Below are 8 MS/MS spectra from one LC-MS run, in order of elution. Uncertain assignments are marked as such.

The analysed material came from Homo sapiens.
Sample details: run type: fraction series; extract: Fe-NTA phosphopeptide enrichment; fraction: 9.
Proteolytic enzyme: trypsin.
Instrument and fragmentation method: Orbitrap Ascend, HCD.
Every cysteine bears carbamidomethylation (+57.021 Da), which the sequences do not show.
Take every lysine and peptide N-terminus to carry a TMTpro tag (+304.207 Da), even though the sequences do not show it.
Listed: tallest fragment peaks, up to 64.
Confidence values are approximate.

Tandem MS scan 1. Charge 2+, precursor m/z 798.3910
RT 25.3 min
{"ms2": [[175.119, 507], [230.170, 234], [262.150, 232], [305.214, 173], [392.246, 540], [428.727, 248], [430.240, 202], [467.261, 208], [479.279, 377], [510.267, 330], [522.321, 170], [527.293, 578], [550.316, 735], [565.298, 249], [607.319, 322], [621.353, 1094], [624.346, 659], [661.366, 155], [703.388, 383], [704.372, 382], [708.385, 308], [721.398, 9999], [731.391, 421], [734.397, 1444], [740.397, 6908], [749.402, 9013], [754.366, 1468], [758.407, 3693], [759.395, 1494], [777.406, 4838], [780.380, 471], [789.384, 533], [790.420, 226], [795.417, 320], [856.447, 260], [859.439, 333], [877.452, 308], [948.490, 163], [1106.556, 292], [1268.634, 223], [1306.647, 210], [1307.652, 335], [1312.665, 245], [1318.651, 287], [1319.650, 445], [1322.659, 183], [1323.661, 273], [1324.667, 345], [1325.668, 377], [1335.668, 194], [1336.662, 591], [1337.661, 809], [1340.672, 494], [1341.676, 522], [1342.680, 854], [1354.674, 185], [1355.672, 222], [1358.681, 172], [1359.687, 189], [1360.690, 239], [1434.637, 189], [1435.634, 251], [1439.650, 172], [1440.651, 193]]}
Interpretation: SSAASS(ph)PPPPASR, confident, 99%
Mods: phosphorylation on S6; Source protein: Helicase SRCAP (SRCAP, Q6ZRS2); Peptide ends: one end was not made by the enzyme; Order taken from the database: P10-A11
Peak assignments:
mz,ion
721.398,y7
749.402,prec-H3PO4++
777.406,b6-H3PO4
621.353,b4
550.316,b3
624.346,y6
527.293,y5
392.246,b1
789.384,prec-H2O++
175.119,y1
703.388,y7-H2O
704.372,y7-NH3
479.279,b2
510.267,y5-NH3
607.319,y6-NH3
877.452,y9-H3PO4
708.385,b5
1106.556,y12-H3PO4
262.150,y2
790.420,y8-H3PO4
430.240,y4
305.214,whole tag
522.321,a3
948.490,y10-H3PO4

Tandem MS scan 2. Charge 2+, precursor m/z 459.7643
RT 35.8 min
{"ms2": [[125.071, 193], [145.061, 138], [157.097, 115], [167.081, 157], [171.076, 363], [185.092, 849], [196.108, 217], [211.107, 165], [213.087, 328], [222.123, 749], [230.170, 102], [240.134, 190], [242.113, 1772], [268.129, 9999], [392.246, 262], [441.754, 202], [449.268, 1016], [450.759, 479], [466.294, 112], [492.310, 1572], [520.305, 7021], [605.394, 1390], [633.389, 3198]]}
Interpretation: SGAITS(-h2o)P, probable, 85%; else none of these, unlikely, 15%
Mods: dehydration on S6; Source protein: Protein FAM76A (FAM76A, Q8TAV0); Order taken from the database: S6-P7
Peak assignments:
mz,ion
268.129,y3-H2O
520.305,b3
633.389,b4
492.310,a3
605.394,a4
449.268,b2
185.092,y2
450.759,prec-H2O++
171.076,internal-TS(-h2o)
392.246,b1
167.081,y2-H2O

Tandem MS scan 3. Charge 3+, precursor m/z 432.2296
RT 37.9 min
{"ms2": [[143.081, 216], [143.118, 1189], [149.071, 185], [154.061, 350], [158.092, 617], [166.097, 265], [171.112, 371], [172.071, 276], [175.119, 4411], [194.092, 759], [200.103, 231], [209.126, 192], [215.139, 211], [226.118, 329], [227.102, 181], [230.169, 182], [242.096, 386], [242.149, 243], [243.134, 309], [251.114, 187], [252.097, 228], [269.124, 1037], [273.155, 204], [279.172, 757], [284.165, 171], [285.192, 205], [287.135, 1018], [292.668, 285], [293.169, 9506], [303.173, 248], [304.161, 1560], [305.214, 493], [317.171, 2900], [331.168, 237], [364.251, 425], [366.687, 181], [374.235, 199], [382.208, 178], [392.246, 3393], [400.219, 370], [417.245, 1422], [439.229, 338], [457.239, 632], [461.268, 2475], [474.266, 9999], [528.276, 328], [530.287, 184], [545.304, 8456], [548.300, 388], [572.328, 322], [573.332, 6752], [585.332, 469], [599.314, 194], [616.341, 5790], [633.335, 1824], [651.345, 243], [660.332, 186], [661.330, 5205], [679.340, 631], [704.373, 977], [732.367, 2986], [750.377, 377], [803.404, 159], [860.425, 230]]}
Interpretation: SS(-h2o)SMAAGLER, possible, 50%; else SSS(-h2o)MAAGLER, unlikely, 35%; else none of these, unlikely, 15%
Source protein: BAR/IMD domain-containing adapter protein 2 (BAIAP2, Q9UQB8)
Peak assignments (first sequence):
mz,ion
474.266,y4
545.304,y5
616.341,y6
661.330,b4-H2O
175.119,y1
392.246,b1
732.367,b5-H2O
461.268,b2
304.161,y2
417.245,y3
143.118,internal-GL-CO
287.135,y2-NH3
457.239,y4-NH3
679.340,b4
158.092,y1-NH3
305.214,whole tag
364.251,a1
548.300,b3
750.377,b5
171.112,internal-GL
400.219,y3-NH3
528.276,y5-NH3
243.134,internal-LE
242.149,internal-AGL
651.345,a4
200.103,internal-AAG
860.425,b7-H2O
143.081,internal-AA
215.139,internal-LE-CO
273.155,y5++
599.314,y6-NH3
209.126,y3++
530.287,b3-H2O
803.404,b6-H2O

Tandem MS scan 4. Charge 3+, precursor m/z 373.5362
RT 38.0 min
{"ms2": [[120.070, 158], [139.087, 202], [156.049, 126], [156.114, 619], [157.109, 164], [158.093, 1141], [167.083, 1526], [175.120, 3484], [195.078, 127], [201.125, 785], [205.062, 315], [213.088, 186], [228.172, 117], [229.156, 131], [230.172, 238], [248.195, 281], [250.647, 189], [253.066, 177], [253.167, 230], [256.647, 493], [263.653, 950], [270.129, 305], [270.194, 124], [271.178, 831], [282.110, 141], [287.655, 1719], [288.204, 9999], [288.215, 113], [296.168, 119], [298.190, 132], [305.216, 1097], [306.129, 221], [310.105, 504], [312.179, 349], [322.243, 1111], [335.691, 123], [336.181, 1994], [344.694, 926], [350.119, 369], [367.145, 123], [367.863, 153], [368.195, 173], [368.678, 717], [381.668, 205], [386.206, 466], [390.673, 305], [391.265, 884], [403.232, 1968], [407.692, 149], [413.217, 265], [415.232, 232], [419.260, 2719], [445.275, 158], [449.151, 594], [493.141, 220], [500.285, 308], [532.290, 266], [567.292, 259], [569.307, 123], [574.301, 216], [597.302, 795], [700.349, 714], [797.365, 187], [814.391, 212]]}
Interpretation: NMS(-h2o)PDLR, likely, 80%; else none of these, unlikely, 20%
Peak assignments:
mz,ion
288.204,y2
175.120,y1
419.260,b1
403.232,y3
167.083,internal-S(-h2o)P
158.093,y1-NH3
305.216,whole tag
391.265,a1
271.178,y2-NH3
700.349,y6
386.206,y3-NH3
500.285,y4
532.290,b2-H2O
139.087,internal-S(-h2o)P-CO
250.647,y4++
213.088,internal-PD
368.195,prec-NH3+++ iso1
157.109,y1-H2O
367.863,prec-NH3+++
282.110,internal-S(-h2o)PD
270.194,y2-H2O
569.307,y5

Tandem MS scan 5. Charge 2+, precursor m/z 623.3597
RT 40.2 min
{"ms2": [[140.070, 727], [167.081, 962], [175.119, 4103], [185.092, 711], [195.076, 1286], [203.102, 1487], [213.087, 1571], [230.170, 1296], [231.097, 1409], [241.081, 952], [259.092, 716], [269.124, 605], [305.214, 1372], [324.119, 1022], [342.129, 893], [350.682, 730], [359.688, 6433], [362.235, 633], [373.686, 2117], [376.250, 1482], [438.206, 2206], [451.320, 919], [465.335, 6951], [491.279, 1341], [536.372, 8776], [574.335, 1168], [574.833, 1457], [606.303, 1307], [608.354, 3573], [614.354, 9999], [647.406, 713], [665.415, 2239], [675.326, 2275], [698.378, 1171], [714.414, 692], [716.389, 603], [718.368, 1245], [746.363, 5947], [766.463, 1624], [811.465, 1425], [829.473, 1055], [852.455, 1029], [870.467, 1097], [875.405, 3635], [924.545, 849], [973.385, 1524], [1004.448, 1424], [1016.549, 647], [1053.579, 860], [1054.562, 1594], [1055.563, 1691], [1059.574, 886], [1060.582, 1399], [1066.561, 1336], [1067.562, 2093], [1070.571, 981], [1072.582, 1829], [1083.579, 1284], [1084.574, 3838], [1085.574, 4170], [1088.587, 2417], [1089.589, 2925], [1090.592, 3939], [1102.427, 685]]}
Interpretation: ASS(-h2o)PSLIER, possible, 40%; else AS(-h2o)SPSLIER, unlikely, 35%; else none of these, unlikely, 25%
Peak assignments (first sequence):
mz,ion
614.354,prec-H2O++
175.119,y1
376.250,b1
811.465,b6-H2O
305.214,whole tag
698.378,b5-H2O
870.467,y8
829.473,b6
852.455,y8-H2O
1053.579,b8-H2O
924.545,b7-H2O
714.414,y6
716.389,b5

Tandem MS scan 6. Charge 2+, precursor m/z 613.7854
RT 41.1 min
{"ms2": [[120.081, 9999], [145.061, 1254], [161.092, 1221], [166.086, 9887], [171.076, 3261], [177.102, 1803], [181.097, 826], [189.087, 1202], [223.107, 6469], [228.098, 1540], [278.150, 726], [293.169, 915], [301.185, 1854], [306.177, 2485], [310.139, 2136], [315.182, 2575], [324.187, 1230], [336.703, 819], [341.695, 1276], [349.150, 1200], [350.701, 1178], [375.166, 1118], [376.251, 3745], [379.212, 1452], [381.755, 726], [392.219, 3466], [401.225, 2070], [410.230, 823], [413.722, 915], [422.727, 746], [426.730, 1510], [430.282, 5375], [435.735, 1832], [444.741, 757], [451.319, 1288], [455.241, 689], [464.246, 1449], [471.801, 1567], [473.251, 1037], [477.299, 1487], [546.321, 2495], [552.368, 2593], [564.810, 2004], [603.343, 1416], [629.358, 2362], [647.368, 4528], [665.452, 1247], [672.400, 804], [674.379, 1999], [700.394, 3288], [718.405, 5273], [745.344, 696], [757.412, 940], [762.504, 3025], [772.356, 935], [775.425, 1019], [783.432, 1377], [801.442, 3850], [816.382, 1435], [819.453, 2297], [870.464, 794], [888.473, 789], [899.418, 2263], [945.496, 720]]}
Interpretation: ATS(ph)TATSGF, probable, 85%; else ATST(ph)ATSGF, unlikely, 10%
Mods: phosphorylation on S3; Source protein: Peroxisomal multifunctional enzyme type 2 (HSD17B4, P51659); Peptide ends: one end was not made by the enzyme; Order taken from the database: S3-T4
Peak assignments (first sequence):
mz,ion
120.081,immonium F
166.086,y1
223.107,y2
718.405,b5-H3PO4
647.368,b4-H3PO4
376.251,b1
546.321,b3-H3PO4
819.453,b6-H3PO4
899.418,b6-H2O
310.139,y3
477.299,b2
816.382,b5
745.344,b4

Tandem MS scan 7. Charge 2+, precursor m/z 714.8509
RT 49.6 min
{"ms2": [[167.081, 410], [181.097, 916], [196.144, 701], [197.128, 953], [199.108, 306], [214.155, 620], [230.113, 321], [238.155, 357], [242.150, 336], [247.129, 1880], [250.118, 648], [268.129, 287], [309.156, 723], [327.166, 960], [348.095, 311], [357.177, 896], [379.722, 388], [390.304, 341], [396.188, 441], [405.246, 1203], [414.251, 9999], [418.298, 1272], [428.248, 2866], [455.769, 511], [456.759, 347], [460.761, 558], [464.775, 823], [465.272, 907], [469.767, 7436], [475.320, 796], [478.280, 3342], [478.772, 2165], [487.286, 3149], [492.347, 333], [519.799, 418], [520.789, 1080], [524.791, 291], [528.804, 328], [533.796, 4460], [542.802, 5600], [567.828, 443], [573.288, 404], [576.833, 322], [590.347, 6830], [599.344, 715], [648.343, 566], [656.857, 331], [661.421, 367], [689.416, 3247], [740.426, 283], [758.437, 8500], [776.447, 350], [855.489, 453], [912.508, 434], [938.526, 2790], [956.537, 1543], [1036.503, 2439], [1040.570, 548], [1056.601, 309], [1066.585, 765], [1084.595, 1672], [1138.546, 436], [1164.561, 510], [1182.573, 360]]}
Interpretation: LGDVS(ph)PTQID, confident, 99%
Mods: phosphorylation on S5; Source protein: Microtubule-associated protein 1B (MAP1B, P46821); Peptide ends: one end was not made by the enzyme; Order taken from the database: P6-Q8, I9-D10
Peak assignments:
mz,ion
758.437,b5-H3PO4
590.347,b3
689.416,b4
1036.503,b7-H2O
247.129,y2
1084.595,b8-H3PO4
956.537,b7-H3PO4
418.298,b1
327.166,internal-PTQ
357.177,y3-H2O
475.320,b2
309.156,internal-PTQ-H2O
1164.561,b8-H2O
855.489,b6-H3PO4
573.288,y5
661.421,a4
1182.573,b8
390.304,a1

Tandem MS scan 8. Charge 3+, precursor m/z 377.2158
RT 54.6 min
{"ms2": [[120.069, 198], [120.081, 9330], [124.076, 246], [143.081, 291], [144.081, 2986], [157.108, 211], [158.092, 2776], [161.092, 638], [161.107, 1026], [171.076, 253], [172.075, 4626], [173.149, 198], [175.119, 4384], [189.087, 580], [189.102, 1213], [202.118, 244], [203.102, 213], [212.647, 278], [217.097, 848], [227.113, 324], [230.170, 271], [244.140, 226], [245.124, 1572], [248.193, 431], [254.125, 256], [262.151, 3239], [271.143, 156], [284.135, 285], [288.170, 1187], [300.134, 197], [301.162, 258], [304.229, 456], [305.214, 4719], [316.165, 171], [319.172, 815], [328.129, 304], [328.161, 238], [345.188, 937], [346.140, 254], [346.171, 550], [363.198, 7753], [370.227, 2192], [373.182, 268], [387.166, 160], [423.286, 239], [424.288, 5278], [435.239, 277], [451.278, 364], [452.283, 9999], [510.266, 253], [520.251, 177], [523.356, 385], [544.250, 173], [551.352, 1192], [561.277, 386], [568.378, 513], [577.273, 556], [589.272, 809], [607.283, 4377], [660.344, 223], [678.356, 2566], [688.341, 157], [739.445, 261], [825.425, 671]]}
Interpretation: FVS(-h2o)FTSR, probable, 90%
Mods: dehydration on S3; Source protein: Ephexin-1 (NGEF, Q8N5V2); Order taken from the database: none
Peak assignments:
mz,ion
452.283,b1
120.081,immonium F
363.198,y3
424.288,a1
305.214,whole tag
175.119,y1
262.151,y2
158.092,y1-NH3
678.356,y6
245.124,y2-NH3
189.102,internal-S(-h2o)F-CO
551.352,b2
345.188,y3-H2O
217.097,internal-S(-h2o)F
161.092,internal-TS-CO
189.087,internal-TS
346.171,y3-NH3
561.277,y5-H2O
523.356,a2
510.266,y4
171.076,internal-TS-H2O
244.140,y2-H2O
660.344,y6-H2O
157.108,y1-H2O
316.165,internal-VS(-h2o)F